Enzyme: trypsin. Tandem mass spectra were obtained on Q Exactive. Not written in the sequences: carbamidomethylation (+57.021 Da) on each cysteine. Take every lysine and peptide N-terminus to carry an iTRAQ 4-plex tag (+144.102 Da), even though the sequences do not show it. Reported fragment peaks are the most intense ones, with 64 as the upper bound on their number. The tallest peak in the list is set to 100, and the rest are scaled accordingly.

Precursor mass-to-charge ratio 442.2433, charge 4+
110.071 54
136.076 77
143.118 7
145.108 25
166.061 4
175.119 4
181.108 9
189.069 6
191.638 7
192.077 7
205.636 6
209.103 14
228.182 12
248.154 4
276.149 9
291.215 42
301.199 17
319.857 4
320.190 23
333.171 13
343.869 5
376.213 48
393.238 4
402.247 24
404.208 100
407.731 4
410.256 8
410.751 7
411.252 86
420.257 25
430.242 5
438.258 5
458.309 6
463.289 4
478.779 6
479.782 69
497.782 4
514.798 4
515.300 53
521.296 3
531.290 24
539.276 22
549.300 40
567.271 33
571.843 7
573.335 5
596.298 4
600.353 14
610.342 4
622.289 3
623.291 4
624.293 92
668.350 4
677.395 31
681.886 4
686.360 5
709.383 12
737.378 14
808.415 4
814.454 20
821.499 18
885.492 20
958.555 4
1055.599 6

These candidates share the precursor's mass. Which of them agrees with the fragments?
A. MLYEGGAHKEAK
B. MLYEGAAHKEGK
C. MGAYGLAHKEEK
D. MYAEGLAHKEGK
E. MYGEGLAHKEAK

C: MGAYGLAHKEEK. b and y ions matched to peaks: 3 for A, 4 for B, 20 for C, 3 for D and 2 for E.

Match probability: 90%
Peaks accounted for: [(291.215, "y1"), (420.257, "y2"), (549.300, "y3"), (821.499, "y4"), (411.252, "y4(2+)"), (958.555, "y5"), (479.782, "y5(2+)"), (320.190, "y5(3+)"), (515.300, "y6(2+)"), (343.869, "y6(3+)"), (571.843, "y7(2+)"), (600.353, "y8(2+)"), (681.886, "y9(2+)"), (276.149, "b1"), (333.171, "b2"), (404.208, "b3"), (567.271, "b4"), (624.293, "b5"), (737.378, "b6"), (808.415, "b7"), (402.247, "y2-H2O"), (531.290, "y3-H2O"), (248.154, "a1"), (376.213, "a3"), (539.276, "a4"), (596.298, "a5"), (709.383, "a6"), (181.108, "int AH-CO"), (209.103, "int AH"), (610.342, "int AHKE"), (668.350, "int HKEE"), (110.071, "Imm-H"), (136.076, "Imm-Y"), (145.108, "whole tag")]